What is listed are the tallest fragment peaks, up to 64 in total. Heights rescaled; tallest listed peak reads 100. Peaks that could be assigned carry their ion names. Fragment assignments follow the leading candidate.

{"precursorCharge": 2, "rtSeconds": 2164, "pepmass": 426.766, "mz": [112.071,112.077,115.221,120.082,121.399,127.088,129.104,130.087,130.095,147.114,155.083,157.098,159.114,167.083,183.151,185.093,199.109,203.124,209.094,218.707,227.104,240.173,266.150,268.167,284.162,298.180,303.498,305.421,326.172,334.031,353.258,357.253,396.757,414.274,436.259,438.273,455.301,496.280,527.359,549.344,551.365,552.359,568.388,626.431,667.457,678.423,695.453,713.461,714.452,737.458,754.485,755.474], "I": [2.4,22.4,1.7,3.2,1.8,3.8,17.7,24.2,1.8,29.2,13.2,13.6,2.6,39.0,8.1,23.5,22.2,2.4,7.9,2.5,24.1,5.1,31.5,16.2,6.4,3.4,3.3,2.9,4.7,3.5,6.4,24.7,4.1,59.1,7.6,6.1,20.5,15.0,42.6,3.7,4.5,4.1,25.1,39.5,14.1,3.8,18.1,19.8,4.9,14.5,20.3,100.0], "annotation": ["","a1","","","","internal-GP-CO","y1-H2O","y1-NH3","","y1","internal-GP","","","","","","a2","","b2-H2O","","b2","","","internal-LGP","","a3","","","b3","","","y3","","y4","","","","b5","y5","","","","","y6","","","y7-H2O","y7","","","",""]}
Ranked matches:
1. (+42.01)-PSVLGPLK, probability 99%
Explained intensity: 51%
Backbone bonds with an ion: 6 of 7
Order not shown by the fragments: P6-L7

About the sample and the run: The sample was sourced from Homo sapiens. The peptides come from proteins digested with trypsin. Fragmentation by HCD.